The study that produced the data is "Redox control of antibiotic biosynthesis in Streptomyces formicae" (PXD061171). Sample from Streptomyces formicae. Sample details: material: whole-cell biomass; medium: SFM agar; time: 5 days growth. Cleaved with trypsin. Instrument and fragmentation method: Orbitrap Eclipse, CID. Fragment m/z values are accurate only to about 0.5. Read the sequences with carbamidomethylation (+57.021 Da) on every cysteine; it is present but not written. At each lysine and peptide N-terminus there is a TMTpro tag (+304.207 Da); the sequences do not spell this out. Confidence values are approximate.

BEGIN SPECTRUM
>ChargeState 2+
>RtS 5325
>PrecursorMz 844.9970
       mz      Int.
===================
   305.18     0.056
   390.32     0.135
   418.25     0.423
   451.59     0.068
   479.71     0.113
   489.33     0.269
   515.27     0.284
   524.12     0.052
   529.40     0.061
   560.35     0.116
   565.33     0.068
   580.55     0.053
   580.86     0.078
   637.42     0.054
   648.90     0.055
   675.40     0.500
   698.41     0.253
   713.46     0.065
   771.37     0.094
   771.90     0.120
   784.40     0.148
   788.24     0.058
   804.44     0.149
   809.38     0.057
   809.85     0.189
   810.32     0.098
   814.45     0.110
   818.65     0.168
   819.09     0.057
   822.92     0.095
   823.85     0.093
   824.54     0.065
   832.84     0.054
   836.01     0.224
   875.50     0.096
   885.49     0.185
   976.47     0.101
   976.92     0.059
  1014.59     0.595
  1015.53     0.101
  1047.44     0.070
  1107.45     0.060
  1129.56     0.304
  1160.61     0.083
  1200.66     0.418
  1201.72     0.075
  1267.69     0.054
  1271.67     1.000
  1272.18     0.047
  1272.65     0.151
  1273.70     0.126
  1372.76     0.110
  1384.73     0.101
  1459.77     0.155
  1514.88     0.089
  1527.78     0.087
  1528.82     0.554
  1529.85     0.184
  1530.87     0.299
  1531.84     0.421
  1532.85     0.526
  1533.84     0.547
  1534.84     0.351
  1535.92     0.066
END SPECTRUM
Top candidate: LAADEATALLVAAR
Estimated probability: 0.99
Chemical formula: C68[13C]7H130N18[15N]2O23 | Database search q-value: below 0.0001 | Precursor neutral mass: 1687.979 Da | Residues whose order the peaks leave open: L10-V11
Peak annotations: 529.40: y5; 713.46: y7; 814.45: y8; 885.49: y9; 1014.59: y10; 1129.56: y11; 565.33: y11^2; 1200.66: y12; 1271.67: y13; 418.25: b1; 489.33: b2; 560.35: b3; 675.40: b4; 804.44: b5; 875.50: b6; 976.47: b7; 1047.44: b8; 1160.61: b9; 1372.76: b11; 1514.88: b13; 390.32: a1; 836.01: p-H2O^2; 1015.53: y10 M+1; 1201.72: y12 M+1